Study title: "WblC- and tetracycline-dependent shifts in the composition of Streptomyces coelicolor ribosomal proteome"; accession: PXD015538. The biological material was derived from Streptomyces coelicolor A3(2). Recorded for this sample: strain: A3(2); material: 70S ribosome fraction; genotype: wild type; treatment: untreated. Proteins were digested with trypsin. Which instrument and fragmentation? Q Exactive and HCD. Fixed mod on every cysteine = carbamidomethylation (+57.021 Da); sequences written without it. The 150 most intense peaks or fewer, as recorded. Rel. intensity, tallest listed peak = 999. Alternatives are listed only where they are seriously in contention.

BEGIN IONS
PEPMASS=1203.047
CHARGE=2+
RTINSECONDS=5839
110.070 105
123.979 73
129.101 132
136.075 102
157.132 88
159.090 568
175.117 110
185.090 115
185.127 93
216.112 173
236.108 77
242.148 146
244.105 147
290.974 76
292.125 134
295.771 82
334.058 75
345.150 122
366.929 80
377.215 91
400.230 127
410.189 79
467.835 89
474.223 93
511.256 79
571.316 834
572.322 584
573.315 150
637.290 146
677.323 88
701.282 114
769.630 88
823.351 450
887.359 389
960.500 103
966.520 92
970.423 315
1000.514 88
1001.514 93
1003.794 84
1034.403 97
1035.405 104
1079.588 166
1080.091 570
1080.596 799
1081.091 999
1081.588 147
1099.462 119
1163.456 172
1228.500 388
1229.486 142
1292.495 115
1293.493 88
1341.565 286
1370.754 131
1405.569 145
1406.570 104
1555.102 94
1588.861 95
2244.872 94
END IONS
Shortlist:
#1 ALGWTTEQILEEFGEYESM(+15.99)R 0.90
Formula: C106H157N25O37S
Theoretical neutral mass: 2404.0893 Da
Share of listed intensity explained: 38%
Backbone bonds with an ion: 9 of 19
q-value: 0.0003
Protein match: DNA-directed RNA polymerase subunit beta (rpoB, Q9L0L0)
Residues: 228-247
Observed mass: 2404.079 Da
Order not fixed by the main ion series: A1-L2, W4-I9, G14-E15, Y16-M19
Fragment assignments: imm(Y) at 136.075, a2 at 157.132, imm(W) at 159.090, y1 at 175.117, b2 at 185.127, b3 at 242.148, int GWT at 345.150, y4-64 at 474.223, b5-18 at 511.256, y5-64 at 637.290, y5 at 701.282, y7-64 at 823.351, y7 at 887.359, y8-64 at 970.423, b9 at 1000.514, b9 M+1 at 1001.514, y8 at 1034.403, y8 M+1 at 1035.405, y9-64 at 1099.462, y9 at 1163.456, y10-64 at 1228.500, y10 at 1292.495, y10 M+1 at 1293.493, y11 at 1405.569, y11 M+1 at 1406.570